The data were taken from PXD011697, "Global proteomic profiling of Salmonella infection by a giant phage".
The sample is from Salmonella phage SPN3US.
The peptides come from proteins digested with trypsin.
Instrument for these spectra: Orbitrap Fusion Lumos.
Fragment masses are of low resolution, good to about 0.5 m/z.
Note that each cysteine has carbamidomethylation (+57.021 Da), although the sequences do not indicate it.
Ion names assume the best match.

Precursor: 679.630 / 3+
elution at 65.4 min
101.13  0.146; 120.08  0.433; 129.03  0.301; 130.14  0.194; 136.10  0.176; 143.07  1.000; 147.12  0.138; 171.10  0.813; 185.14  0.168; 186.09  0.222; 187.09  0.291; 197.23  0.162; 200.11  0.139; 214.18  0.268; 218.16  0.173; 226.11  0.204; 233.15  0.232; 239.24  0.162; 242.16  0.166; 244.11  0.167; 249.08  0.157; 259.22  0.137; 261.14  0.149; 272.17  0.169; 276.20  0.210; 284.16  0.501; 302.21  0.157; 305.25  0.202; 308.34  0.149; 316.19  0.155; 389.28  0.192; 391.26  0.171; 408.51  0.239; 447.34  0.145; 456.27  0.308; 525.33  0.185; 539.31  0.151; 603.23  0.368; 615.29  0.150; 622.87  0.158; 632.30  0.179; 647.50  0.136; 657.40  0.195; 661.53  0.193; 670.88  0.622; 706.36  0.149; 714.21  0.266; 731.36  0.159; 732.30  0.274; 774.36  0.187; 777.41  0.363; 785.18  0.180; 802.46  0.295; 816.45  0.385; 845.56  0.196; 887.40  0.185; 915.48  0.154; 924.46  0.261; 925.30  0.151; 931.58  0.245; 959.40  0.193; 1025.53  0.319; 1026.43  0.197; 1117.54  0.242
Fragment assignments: 456.27 y4; 603.23 y5; 732.30 y6; 959.40 y8; 171.10 b2; 284.16 b3; 802.46 b7; 187.09 y2-H2O; 143.07 a2; 302.21 y5++ or y3-NH3; 120.08 immonium F
Call: AVLFQNEM[Oxidation]ENLEM[Oxidation]HNEG, probability 99%
Modifications: oxidation on M8 and oxidation on M13
Matched intensity: 30%
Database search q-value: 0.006